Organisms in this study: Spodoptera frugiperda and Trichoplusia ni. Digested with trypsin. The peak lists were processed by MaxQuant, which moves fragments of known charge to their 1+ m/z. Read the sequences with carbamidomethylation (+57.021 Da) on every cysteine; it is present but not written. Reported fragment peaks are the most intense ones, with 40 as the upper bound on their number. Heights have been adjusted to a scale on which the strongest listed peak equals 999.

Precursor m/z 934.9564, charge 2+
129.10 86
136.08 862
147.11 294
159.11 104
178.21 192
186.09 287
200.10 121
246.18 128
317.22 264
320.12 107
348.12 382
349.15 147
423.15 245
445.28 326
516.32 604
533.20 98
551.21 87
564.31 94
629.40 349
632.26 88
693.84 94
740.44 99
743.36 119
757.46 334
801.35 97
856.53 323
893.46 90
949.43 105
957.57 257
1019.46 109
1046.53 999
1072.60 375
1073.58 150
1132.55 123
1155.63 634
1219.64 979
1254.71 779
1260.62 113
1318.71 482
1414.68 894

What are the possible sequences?
- DSYGQVM(ox)DTVQLAQAVK: almost certain, 99%

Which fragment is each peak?
1219.64 y11
136.08 imm(Y)
1254.71 y12-64
516.32 y5
1318.71 y12
348.12 b3-18
1072.60 y10
629.40 y6
757.46 y7
445.28 y4
856.53 y8
147.11 y1
186.09 internal-GQ
317.22 y3
957.57 y9
423.15 b4
349.15 internal-YGQ
246.18 y2
200.10 internal-AQ
533.20 b5-18
551.21 b5
129.10 y1-18